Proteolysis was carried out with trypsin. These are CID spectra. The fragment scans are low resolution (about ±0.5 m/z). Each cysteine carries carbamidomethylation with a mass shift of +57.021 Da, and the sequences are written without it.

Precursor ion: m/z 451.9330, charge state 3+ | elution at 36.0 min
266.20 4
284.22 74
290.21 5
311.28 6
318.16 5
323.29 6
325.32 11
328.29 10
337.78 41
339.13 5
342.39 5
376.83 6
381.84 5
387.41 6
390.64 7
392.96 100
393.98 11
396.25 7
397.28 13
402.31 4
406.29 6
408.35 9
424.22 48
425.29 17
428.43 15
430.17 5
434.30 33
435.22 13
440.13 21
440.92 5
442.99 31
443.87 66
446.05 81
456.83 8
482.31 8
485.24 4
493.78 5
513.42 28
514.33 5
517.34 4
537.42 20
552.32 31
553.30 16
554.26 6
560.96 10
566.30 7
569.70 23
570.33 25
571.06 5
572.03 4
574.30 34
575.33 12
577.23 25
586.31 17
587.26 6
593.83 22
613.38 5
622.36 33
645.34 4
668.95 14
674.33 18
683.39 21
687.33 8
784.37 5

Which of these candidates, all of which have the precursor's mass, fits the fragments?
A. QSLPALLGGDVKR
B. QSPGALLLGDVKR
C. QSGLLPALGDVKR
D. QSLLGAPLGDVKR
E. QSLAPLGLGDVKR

Candidate D. Matches among the b and y ions: 6 for A, 9 for B, 8 for C, 12 for D and 7 for E.

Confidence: 99%
Fragment matches: b7-H2O^2 at 325.32 | y7^2 at 392.96 | y3 at 402.31 | b4-H2O at 424.22 | b4-H2O iso1 at 425.29 | y8^2 at 428.43 | prec-H2O^3 at 446.05 | y9^2 at 456.83 | b5-NH3 at 482.31 | y10^2 at 513.42 | y4 at 517.34 | y11^2 at 569.70 | b6 at 570.33 | y5 at 574.30 | y5 iso1 at 575.33 | y12^2 at 613.38 | y6 at 687.33 | y7 at 784.37